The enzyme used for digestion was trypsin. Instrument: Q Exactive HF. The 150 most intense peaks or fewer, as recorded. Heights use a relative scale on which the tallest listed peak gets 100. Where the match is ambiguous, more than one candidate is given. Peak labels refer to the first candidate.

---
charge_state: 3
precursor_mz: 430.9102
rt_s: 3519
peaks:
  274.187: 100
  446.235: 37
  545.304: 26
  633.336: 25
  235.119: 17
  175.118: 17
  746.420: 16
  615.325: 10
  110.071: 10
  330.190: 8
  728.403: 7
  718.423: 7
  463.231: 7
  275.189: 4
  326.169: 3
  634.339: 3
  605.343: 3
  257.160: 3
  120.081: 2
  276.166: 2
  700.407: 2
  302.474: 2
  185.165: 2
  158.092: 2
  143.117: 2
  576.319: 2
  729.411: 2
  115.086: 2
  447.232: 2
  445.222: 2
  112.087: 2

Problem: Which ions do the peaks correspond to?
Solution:
175.118,y1 +R
274.187,y2 +V
446.235,y4 +GD
545.304,y5 +V
235.119,b2 +HP
463.231,b4 +LD
576.319,b5 +L
633.336,b6 +G
746.420,b7 +L
158.092,y1-NH3
257.160,y2-NH3
330.190,b3-H2O
445.222,b4-H2O
615.325,b6-H2O
728.403,b7-H2O
605.343,a6
718.423,a7
326.169,int PLD
110.071,immonium H
112.087,immonium R-NH3
275.189,y2 13C
634.339,b6 13C
729.411,b7-H2O 13C

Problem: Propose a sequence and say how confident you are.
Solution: HPLDLGLVGDVR
Confidence in the match: confident

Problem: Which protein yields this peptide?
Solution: Pyruvate dehydrogenase [ubiquinone] (poxB, A0A4Y4B5I4, Microbacterium maritypicum), residues 300 to 311.